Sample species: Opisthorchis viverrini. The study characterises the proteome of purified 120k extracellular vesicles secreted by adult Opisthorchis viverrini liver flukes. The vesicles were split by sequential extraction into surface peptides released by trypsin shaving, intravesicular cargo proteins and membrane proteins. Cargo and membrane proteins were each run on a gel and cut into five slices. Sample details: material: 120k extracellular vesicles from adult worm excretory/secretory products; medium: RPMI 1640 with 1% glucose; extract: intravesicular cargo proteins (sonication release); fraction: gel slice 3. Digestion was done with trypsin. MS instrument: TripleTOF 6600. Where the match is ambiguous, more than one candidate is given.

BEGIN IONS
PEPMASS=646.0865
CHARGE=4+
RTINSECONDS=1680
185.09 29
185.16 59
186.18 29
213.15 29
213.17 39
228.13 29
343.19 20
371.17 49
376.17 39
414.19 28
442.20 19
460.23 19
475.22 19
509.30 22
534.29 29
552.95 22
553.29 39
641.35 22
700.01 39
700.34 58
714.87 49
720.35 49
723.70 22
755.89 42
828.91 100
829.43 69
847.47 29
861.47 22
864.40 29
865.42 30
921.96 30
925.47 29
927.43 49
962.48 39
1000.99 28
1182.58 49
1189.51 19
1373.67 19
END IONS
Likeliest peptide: VIISAPSADAPMFVVGVNHQTYHK
Match confidence: fairly confident
Mods: none
Molecular formula: C117H181N31O33S
Theoretical neutral mass: 2580.3159 Da
Error: +0.4 ppm
Explained intensity: 54%
Protein match: Glyceraldehyde-3-phosphate dehydrogenase, type I (X801_03937, A0A1S8X0J2)
Protein positions: 119-142
Protein's organism: Opisthorchis viverrini
Annotation:
185.16,a2
213.17,b2
376.17,internal PMF
442.20,internal PSADA
552.95,y14+++
641.35,y11++
700.01,y19+++
700.34,y19+++ iso1
714.87,y12++
723.70,y20+++
828.91,y14++
829.43,y14++ iso1
921.96,y16++
925.47,b10
927.43,y7
1000.99,y18++
1182.58,y10